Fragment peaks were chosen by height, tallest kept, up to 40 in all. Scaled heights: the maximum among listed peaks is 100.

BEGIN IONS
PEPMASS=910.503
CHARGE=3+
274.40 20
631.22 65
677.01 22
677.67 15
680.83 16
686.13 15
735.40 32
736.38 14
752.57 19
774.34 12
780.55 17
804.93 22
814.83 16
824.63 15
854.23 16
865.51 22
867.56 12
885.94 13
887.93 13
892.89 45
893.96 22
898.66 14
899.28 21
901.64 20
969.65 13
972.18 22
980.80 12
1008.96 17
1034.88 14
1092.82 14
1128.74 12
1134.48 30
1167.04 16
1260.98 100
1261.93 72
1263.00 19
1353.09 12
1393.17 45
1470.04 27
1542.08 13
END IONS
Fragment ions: y11++ at 631.22 | b14-H2O++ at 677.01 | y12++ at 680.83 | b14++ at 686.13 | b15++ at 735.40 | y6 at 752.57 | b9 at 814.83 | y7 at 865.51 | b20-H2O++ at 980.80 | y9 at 1092.82 | y11 at 1260.98 | y11 iso1 at 1261.93 | b15 at 1470.04
Interpretation: TLASAGAEILVGTWVPALNIFETSLR
Assignment confidence: fairly high
Chemical formula: C125H201N31O37
Explained intensity: 46%
Bonds covered: 6 of 25
Species: Selaginella moellendorffii
Order not shown by the fragments: T1-I9, L10-W14, P16-A17, L18-N19, F21-R26

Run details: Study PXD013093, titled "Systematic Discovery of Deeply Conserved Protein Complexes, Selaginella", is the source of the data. organism=Selaginella moellendorffii. Peptides were generated by digestion with trypsin. Measurements were performed with Orbitrap Fusion Lumos as the instrument. Fragment m/z values are accurate only to about 0.5.